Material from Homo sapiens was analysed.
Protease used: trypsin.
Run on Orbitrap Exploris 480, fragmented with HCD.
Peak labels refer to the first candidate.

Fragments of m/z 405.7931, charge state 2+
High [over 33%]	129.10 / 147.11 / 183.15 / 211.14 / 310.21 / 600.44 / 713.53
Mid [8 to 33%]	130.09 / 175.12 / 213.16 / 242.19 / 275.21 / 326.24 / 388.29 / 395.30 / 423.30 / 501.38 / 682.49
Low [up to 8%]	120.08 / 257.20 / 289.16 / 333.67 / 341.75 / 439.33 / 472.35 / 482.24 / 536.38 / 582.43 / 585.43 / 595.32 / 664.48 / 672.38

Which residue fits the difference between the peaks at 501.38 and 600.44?
Subtraction gives 99.06, which matches the residue mass of valine (V) (99.07).

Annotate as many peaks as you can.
[(147.11, "y1 +K"), (275.21, "y2 +K"), (388.29, "y3 +L"), (501.38, "y4 +L"), (600.44, "y5 +V"), (713.53, "y6 +L"), (211.14, "b2 +PL"), (310.21, "b3 +V"), (423.30, "b4 +L"), (536.38, "b5 +L"), (664.48, "b6 +K"), (129.10, "y1-H2O"), (130.09, "y1-NH3"), (257.20, "y2-H2O"), (183.15, "a2"), (395.30, "a4"), (213.16, "internal LV"), (242.19, "internal LK"), (326.24, "internal LVL"), (439.33, "internal LVLL")]

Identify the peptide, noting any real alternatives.
PLVLLKK, 0.99

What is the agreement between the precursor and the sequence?
The error is -2.7 ppm, given a calculated m/z of 405.7942.

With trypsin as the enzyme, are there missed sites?
The chain stayed uncut after K6, which makes 1.

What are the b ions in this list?
b2, b3, b4, b5 and b6.

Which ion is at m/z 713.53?
The peak at m/z 713.53 belongs to y6, i.e. the last 6 residues (LVLLKK), charge 1+.